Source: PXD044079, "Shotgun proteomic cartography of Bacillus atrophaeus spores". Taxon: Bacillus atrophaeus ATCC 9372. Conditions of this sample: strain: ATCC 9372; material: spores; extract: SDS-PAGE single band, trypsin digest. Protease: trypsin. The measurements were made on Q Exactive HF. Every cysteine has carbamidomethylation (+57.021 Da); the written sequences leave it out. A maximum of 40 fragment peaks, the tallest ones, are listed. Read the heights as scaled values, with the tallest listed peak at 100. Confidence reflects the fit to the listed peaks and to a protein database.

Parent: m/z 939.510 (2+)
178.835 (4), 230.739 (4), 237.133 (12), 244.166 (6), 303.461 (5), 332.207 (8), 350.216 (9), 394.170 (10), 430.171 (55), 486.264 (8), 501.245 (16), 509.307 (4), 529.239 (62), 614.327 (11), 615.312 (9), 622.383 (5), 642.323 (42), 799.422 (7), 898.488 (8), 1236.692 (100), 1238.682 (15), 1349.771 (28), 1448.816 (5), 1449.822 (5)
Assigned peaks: 244.166 y2 +PK | 486.264 y4 +QN | 615.312 y5 +E | 799.422 y7 +AI | 898.488 y8 +V | 1236.692 y11 +PQI | 1349.771 y12 +I | 430.171 b3 +YEH | 529.239 b4 +V | 642.323 b5 +I | 501.245 a4 | 614.327 a5 | 237.133 HV internal | 350.216 HVI internal | 509.307 PQIVA internal
Peptide candidates:
#1 YEHVIPQIVAIEQNPK (near certain, 99%)
PTMs: none
Calculated monoisotopic mass: 1877.0047 Da
Protein: TepA (BATR1942_06200, A0ABM5LWH2)
Protein positions: 67-82
Organism: Bacillus atrophaeus
Observed mass: 1877.005 Da